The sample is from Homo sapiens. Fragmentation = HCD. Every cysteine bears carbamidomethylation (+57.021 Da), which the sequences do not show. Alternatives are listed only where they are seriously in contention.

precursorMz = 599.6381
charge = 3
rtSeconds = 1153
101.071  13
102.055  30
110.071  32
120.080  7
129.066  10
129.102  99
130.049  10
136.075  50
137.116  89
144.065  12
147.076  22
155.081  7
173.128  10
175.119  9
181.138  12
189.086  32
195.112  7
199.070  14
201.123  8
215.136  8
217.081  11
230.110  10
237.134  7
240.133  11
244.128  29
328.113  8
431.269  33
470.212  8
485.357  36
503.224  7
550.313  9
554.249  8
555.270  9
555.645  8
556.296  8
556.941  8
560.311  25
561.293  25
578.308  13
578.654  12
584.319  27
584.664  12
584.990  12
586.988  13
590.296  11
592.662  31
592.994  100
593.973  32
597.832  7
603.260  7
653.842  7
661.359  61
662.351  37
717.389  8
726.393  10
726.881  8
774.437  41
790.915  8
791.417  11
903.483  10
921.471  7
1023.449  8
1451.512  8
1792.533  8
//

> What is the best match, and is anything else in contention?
{"DTEKEKYEITEQRK": "confident"}

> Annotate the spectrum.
{"129.10": "y1-H2O", "661.36": "y5", "136.08": "Y immonium", "774.44": "y6", "662.35": "y10^2", "431.27": "y3", "189.09": "a2", "102.06": "E immonium", "561.29": "y13^3", "560.31": "y4", "199.07": "b2-H2O", "101.07": "Q immonium", "791.42": "y12^2 M+1", "217.08": "b2", "726.39": "y11^2", "903.48": "y7", "790.92": "y12^2", "717.39": "y11-H2O^2", "328.11": "b3-H2O", "1023.45": "b8", "603.26": "b5", "653.84": "y10-NH3^2", "597.83": "y9^2", "503.22": "b8-H2O^2"}